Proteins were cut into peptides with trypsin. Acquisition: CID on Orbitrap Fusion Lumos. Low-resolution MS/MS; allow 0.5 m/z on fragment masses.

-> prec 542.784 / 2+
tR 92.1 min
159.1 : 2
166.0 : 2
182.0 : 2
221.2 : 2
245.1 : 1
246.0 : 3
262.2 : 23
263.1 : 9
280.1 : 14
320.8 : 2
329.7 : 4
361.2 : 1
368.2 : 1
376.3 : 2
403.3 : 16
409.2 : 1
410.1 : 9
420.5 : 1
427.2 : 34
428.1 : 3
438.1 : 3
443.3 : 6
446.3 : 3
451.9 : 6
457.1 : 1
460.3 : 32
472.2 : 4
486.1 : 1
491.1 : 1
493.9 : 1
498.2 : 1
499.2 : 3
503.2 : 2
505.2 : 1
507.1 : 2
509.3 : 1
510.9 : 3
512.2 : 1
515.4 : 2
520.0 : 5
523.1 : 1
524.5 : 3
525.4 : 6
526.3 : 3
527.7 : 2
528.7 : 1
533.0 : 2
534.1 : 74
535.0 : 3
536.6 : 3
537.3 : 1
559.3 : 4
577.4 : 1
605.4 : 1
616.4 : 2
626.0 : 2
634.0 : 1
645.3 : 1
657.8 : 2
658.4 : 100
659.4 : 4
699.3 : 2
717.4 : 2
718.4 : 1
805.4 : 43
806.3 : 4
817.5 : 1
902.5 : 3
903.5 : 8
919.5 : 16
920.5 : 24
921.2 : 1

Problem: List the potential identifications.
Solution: [+229.1629]-NQSVFNF, 99%

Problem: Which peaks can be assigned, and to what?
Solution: 262.2 is y2-H2O; 280.1 is y2; 410.1 is y3-NH3; 427.2 is y3; 428.1 is y3 M+1; 472.2 is b2; 534.1 is parent-H2O^2; 559.3 is b3; 658.4 is b4; 659.4 is b4 M+1; 805.4 is b5; 806.3 is b5 M+1; 902.5 is b6-NH3; 919.5 is b6

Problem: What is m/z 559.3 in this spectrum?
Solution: It is b3 at m/z 559.3: the first 3 residues (NQS), charge 1+.